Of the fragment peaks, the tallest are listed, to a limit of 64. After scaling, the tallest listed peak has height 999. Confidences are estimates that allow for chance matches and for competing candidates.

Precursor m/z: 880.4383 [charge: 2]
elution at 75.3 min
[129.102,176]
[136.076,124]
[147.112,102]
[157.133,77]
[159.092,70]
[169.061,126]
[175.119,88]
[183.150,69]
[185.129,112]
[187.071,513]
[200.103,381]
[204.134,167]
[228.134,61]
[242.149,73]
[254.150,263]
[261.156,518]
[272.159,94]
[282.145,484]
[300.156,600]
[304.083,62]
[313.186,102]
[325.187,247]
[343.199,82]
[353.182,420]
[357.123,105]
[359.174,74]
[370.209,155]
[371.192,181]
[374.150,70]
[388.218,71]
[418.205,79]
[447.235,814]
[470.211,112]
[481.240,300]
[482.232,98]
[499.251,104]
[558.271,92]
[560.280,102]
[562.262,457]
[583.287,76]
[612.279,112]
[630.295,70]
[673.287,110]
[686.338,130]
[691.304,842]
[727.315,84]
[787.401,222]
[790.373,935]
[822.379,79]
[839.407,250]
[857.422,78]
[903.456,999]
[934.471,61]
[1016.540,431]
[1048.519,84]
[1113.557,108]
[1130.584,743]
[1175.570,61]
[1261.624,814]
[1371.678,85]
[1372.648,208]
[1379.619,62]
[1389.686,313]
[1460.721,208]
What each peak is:
147.112,y1 +K
204.134,y2 +G
261.156,y3 +G
447.235,y4 +W
562.262,y5 +D
691.304,y6 +E
790.373,y7 +V
903.456,y8 +L
1016.540,y9 +L
1130.584,y10 +N
1261.624,y11 +M
1389.686,y12 +Q
1460.721,y13 +A
787.401,y14 2+ +L
187.071,b2 +EG
300.156,b3 +L
371.192,b4 +A
499.251,b5 +Q
630.295,b6 +M
857.422,b8 +NL
129.102,y1-H2O
673.287,y6-H2O
1113.557,y10-NH3
1371.678,y12-H2O
1372.648,y12-NH3
686.338,y12-H2O 2+
169.061,b2-H2O
282.145,b3-H2O
353.182,b4-H2O
481.240,b5-H2O
612.279,b6-H2O
839.407,b8-H2O
272.159,a3
343.199,a4
157.133,int LA-CO
185.129,int LA
200.103,int AQ
228.134,int NL
242.149,int GLA
313.186,int LAQ
359.174,int MNL
370.209,int GLAQ
374.150,int QMN
159.092,imm. W
First choice: EGLAQMNLLVEDWGGK
Estimated confidence: confident
Mods: none
Chemical formula: C77H122N20O25S
Precursor mass error: +0.6 ppm
Share of listed intensity explained: 87%
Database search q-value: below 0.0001
Residues the ladder does not order: E1-G2

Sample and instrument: The sample was obtained from Maribacter sp. MAR_2009_72. The sample: strain: MAR_2009_72 (DSM 29384); material: cells; medium: HaHa_100V with 0.3 g/L casamino acids; treatment: galactose; dose: 2 g/L; time: harvest at OD600 0.25. The digest was prepared with trypsin. These are HCD spectra acquired on Q Exactive HF.